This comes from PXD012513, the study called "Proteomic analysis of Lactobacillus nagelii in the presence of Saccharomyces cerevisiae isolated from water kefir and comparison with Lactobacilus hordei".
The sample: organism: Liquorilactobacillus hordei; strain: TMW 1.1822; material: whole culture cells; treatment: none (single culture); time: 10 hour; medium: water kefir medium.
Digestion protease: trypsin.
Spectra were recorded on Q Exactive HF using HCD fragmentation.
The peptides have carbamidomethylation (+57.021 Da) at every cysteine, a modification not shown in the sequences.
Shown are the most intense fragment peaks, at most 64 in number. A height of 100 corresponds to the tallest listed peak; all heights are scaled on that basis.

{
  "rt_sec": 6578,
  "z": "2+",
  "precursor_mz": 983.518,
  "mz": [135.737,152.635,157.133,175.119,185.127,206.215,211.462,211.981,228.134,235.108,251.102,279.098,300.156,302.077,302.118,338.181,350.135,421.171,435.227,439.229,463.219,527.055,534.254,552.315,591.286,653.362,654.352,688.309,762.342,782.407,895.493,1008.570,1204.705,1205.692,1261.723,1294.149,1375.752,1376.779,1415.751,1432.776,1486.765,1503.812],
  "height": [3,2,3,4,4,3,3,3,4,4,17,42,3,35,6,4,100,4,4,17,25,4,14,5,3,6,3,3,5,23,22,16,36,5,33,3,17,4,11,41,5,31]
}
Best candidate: DYALAGNGPVLIETLTYR
Probability correct: 0.99
PTMs: none | Share of listed intensity explained: 83% | Protein: Pyruvate dehydrogenase E1 component subunit alpha (BSQ49_00265, A0A3S6QLM5) | Taxon: Liquorilactobacillus hordei | Order taken from the database: D1-Y2, P9-V10
Annotated peaks:
157.13: AL-CO internal
175.12: y_1
185.13: AL internal
235.11: YA internal
251.10: a_2
279.10: b_2
338.18: y_2
350.14: b_3
439.23: y_3
463.22: b_4
534.25: b_5
552.32: y_4
591.29: b_6
653.36: y_5
762.34: b_8
782.41: y_6
895.49: y_7
1008.57: y_8
1204.71: y_10
1261.72: y_11
1375.75: y_12
1415.75: y_13-NH3
1432.78: y_13
1503.81: y_14